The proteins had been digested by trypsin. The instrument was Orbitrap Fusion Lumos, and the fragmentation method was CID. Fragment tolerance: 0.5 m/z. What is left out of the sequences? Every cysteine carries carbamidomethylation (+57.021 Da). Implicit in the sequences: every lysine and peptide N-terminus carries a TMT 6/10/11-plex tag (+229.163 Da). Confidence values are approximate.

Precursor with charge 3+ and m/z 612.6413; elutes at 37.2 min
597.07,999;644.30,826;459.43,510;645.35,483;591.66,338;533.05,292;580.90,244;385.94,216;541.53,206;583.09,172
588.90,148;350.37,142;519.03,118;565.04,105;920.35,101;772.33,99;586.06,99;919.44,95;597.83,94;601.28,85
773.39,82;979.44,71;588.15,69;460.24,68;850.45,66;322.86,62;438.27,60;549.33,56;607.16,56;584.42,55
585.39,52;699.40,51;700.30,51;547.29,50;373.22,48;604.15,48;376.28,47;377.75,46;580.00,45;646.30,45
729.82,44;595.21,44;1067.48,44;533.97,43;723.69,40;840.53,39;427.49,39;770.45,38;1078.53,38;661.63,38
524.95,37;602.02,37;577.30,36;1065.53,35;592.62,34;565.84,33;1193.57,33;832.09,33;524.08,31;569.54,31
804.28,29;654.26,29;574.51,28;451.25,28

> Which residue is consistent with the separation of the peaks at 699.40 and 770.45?
Taking the difference yields 71.05, in agreement with alanine (A), residue mass 71.04.

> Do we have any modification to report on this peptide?
Yes. Modification list: oxidation on M6.

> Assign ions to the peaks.
373.22 = y3 | 547.29 = y5 | 644.30 = y6 | 772.33 = y7 | 919.44 = y8 | 438.27 = b2 | 699.40 = b4 | 350.37 = b4^2 | 770.45 = b5 | 385.94 = b5^2 | 459.43 = b6^2 | 533.05 = b7^2 | 597.07 = b8^2

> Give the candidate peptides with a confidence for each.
{"AHFNAM(ox)FQPSSPTR": "confident"}